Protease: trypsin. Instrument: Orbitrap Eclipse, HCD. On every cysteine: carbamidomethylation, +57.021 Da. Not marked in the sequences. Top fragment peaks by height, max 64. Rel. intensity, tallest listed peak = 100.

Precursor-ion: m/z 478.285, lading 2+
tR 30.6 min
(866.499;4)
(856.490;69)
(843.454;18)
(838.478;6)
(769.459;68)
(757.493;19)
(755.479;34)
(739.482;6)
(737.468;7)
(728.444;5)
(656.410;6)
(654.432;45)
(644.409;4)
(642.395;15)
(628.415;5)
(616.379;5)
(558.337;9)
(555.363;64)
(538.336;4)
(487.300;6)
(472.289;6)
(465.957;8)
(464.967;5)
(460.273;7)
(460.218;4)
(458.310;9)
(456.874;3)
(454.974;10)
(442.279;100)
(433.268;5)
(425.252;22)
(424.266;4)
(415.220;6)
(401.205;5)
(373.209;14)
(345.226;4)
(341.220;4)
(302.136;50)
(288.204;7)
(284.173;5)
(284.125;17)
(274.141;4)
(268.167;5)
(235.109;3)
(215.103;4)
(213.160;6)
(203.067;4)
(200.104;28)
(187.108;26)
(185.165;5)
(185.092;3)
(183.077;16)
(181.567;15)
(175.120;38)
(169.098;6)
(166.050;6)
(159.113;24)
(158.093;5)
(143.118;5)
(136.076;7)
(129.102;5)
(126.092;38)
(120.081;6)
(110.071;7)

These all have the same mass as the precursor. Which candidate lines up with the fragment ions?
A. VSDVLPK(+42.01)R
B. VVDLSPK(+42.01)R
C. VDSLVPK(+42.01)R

Answer: A (VSDVLPK(+42.01)R). Per candidate, the matched b and y ions number 10 for A, 5 for B and 8 for C.

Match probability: 99%
Fragment ions:
y1: 175.12
y2: 345.23
y3: 442.28
y4: 555.36
y5: 654.43
y6: 769.46
y7: 856.49
b2: 187.11
b3: 302.14
b4: 401.21
y1-NH3: 158.09
y3-H2O: 424.27
y3-NH3: 425.25
y4-NH3: 538.34
y7-H2O: 838.48
b2-H2O: 169.10
b3-H2O: 284.13
a2: 159.11
a3: 274.14
a4: 373.21
int VL-CO: 185.17
int SD: 203.07
int VL: 213.16
int DV: 215.10
int PK(+42.01): 268.17
int SDVL: 415.22
imm(K(ac)-NH3): 126.09
imm(K(ac)): 143.12